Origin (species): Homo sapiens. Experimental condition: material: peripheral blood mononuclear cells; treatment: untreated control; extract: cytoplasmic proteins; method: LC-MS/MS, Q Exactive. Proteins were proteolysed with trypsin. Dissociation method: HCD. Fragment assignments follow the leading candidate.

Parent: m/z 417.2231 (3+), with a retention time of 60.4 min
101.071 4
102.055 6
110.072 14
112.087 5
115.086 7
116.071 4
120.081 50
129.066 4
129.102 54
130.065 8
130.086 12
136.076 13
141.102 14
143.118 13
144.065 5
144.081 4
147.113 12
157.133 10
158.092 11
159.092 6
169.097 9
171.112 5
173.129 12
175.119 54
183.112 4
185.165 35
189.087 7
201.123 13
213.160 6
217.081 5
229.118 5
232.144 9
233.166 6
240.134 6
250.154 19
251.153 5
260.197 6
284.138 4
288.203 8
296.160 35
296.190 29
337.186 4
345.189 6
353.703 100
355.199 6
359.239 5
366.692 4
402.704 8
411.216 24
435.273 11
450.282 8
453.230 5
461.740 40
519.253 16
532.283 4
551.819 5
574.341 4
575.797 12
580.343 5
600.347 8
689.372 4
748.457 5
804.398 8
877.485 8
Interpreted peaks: 112.087: R-NH3 immonium, 120.081: F immonium, 158.092: y1-NH3, 175.119: y1, 185.165: a2, 189.087: internal DT-CO, 201.123: internal LD-CO, 213.160: b2, 217.081: internal DT, 229.118: internal LD, 288.203: y2, 296.190: y4++, 345.189: y5-NH3++, 353.703: y5++, 402.704: y6-NH3++, 411.216: y6++, 435.273: y3, 453.230: y7-NH3++, 461.740: y7++, 519.253: y8++, 574.341: y4-NH3, 575.797: y9++, 689.372: y5-NH3, 804.398: y6-NH3
Matches:
  VLDTN[Deamidated]DRFLR (0.99)
Theoretical neutral mass: 1248.6463 Da
Measured neutral mass: 1248.647 Da
Residues whose order the peaks leave open: none